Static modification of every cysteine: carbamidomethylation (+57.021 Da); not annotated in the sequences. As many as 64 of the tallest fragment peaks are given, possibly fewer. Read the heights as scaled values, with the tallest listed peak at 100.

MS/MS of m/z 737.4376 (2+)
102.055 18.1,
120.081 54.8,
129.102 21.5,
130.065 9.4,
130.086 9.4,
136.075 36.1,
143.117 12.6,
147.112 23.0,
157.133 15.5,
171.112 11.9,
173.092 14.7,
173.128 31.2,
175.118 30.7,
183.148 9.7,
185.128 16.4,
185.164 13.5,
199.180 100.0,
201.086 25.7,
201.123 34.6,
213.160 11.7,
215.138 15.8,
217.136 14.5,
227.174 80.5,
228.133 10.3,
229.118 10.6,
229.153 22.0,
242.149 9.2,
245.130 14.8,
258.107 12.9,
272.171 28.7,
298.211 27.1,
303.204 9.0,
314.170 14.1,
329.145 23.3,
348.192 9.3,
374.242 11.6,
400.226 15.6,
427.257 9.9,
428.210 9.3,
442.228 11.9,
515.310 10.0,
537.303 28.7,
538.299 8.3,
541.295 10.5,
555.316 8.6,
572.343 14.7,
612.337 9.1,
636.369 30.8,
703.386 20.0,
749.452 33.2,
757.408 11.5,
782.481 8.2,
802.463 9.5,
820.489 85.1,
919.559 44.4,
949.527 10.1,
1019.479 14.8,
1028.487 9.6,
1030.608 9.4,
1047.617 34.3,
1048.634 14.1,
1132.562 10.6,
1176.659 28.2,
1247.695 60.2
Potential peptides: {"ILAEQVAIVYAGVK": 0.99}
Molecular formula: C69H116N16O19
Monoisotopic mass: 1472.8603 Da
Precursor error: +0.3 ppm
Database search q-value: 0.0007
Measured neutral mass: 1472.861 Da
Cleavage: one end was not made by the enzyme
Order not fixed by the main ion series: G12-V13
Explained peaks: 102.055: imm(E) | 129.102: y1-18 | 130.086: y1-17 | 136.075: imm(Y) | 143.117: int(VA-28) | 147.112: y1 | 157.133: int(LA-28) | 171.112: int(VA) | 173.092: int(AE-28) | 185.128: int(LA) | 185.164: int(IV-28) | 199.180: a2 | 201.086: int(AE) | 213.160: int(IV) | 227.174: b2 | 228.133: int(QV) | 229.153: y2-17 | 258.107: int(EQ) | 298.211: b3 | 303.204: y3 | 314.170: int(LAE) | 329.145: int(AEQ) | 374.242: y4 | 427.257: b4 | 428.210: int(AEQV) | 442.228: int(LAEQ) | 537.303: y5 | 555.316: b5 | 636.369: y6 | 749.452: y7 | 820.489: y8 | 919.559: y9 | 1047.617: y10 | 1176.659: y11 | 1247.695: y12

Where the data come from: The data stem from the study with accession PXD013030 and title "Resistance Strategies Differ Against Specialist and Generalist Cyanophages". Experimental condition: organism: Synechococcus; treatment: cyanophage infection. Enzymatic digestion was performed using trypsin. Spectra were recorded on Q Exactive using HCD fragmentation.